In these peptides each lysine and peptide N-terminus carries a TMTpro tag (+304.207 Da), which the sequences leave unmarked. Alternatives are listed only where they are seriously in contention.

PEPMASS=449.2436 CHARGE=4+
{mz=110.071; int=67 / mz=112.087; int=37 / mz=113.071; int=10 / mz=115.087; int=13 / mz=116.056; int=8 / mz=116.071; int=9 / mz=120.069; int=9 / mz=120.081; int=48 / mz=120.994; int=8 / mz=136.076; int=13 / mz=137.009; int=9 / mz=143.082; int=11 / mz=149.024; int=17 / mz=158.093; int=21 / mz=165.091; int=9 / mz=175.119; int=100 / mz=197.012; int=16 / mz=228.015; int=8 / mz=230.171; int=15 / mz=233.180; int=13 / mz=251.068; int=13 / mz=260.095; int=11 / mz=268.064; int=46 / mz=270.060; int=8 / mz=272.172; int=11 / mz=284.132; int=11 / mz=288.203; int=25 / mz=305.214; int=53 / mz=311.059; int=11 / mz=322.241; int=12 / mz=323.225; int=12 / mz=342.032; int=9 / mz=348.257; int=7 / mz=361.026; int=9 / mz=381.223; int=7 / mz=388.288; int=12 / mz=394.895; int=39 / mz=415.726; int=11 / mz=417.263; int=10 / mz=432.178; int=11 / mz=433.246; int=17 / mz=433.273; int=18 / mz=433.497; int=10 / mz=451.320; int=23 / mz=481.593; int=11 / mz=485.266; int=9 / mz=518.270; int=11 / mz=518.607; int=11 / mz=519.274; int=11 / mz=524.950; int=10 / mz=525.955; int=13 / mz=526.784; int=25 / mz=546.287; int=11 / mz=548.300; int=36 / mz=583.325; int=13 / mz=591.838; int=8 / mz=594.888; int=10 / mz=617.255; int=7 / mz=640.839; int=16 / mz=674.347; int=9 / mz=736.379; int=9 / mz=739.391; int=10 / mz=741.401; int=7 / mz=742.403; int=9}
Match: QDLM[Oxidation]RRQEELR, probability 99%
Modifications: oxidation on M4
Theoretical neutral mass: 1792.9539 Da
Mass error: -4.8 ppm
Peak annotations: 112.087: imm R-NH3, 158.093: y1-NH3, 175.119: y1, 288.203: y2, 305.214: cleaved tag, 415.726: y6++, 433.246: precursor-CH4SO++++, 433.273: b1, 433.497: precursor-CH4SO++++ M+1, 485.266: y7-NH3++, 546.287: y4, 548.300: b2, 674.347: y5

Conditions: The origin of the sample is Homo sapiens. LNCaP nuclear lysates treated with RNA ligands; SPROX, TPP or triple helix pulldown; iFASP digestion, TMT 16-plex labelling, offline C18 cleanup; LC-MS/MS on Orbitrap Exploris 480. Experimental condition: strain: LNCaP; material: nuclear lysate. Protease: trypsin. Spectra were acquired by HCD fragmentation; the instrument was Orbitrap Exploris 480.